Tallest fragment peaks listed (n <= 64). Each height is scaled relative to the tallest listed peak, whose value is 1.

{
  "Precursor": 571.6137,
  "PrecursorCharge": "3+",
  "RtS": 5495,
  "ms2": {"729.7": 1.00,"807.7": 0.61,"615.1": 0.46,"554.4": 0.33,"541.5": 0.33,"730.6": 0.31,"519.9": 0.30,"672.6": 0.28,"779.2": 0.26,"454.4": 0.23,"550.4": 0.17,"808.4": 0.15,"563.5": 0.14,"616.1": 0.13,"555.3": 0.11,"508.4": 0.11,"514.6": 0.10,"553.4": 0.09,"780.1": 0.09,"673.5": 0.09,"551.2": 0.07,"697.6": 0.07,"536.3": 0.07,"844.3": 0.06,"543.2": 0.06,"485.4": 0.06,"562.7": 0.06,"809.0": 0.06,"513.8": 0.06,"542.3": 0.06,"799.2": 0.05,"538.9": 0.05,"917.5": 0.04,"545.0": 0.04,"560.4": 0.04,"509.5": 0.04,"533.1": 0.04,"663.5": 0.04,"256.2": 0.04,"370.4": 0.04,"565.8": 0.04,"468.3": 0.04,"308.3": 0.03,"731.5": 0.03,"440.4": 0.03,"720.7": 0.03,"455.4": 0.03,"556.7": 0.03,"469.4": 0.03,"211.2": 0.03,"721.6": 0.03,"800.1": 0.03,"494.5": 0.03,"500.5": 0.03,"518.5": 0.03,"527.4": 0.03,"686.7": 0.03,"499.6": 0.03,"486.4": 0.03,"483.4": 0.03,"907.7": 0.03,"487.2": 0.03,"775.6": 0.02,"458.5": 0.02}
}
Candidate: VGVNDFC[Propionamide]PM[Oxidation]GFGVKR 75% / VGVNDFC[Propionamide]P[Oxidation]MGFGVKR 10%
Protein match: Biglycan (BGN, P21810); Species: Homo sapiens; Measured neutral mass: 1711.819 Da
Fragment assignments (best match):
256.2 → b3
454.4 → y8 2+
485.4 → b5
486.4 → b5 M+1
519.9 → y13 3+
541.5 → y9 2+
554.4 → b10 2+
615.1 → y10 2+
672.6 → y11 2+
729.7 → y12 2+
779.2 → y13 2+
807.7 → y14 2+

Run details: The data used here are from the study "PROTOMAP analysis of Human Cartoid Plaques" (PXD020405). Derived from Homo sapiens. Experimental condition: material: carotid atherosclerotic plaque tissue; clinical group: carotid atherosclerosis; method: SDS-PAGE in-gel tryptic digest, label-free LC-MS/MS; fraction: gel band 4. Digestion enzyme: trypsin. Tandem mass spectra were obtained by CID. MS2 resolution: low (0.5 m/z tolerance).